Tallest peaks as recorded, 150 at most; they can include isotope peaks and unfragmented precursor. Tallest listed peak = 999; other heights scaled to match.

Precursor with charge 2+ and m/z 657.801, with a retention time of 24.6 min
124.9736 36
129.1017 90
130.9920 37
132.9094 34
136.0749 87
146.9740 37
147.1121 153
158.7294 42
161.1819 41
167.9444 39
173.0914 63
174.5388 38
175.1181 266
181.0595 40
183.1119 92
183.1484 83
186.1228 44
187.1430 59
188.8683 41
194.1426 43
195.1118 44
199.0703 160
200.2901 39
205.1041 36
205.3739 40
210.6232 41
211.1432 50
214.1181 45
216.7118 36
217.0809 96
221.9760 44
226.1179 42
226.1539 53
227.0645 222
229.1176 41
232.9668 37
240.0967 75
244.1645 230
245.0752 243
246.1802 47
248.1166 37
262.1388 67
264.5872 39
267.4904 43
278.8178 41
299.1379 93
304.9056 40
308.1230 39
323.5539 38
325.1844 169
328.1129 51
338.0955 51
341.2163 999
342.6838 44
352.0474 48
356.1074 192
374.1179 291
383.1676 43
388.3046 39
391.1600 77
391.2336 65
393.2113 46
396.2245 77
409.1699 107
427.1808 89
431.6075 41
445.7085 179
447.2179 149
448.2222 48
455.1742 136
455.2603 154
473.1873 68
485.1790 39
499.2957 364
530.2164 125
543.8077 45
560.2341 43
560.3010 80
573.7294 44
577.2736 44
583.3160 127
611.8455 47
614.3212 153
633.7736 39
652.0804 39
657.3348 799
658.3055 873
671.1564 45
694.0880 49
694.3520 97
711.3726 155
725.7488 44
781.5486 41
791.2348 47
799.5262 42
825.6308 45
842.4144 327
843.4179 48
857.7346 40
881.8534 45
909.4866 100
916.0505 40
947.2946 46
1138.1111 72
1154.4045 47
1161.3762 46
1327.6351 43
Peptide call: EDQ[Deamidated]VMQQNPPK
P(correct): 0.99
Next best: none in contention
Chemical formula: C54H87N15O21S
Explained intensity: 34%
Observed mass: 1313.587 Da
Stretches of unproven order: E1-D2
Interpreted peaks: y3 = 341.2163, y7 = 842.4144, b3 = 374.1179, b2 = 245.0752, y2 = 244.1645, b2-H2O = 227.0645, b3-H2O = 356.1074, y6 = 711.3726, y4 = 455.2603, y1 = 147.1121, b4-H2O = 455.1742, y5 = 583.3160, y6-NH3 = 694.3520, a2 = 217.0809, y1-H2O = 129.1017, b4 = 473.1873, y2-H2O = 226.1539, y7 M+1 = 843.4179

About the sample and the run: The sample material stems from Homo sapiens. Sample conditions: clinical group: histologically normal; time: adult; material: heart; extract: basic reversed-phase peptide fractionation; method: basic reversed-phase fractionation, LTQ Orbitrap Elite; fraction: 16. Proteins were proteolysed with trypsin. Frag. method: HCD.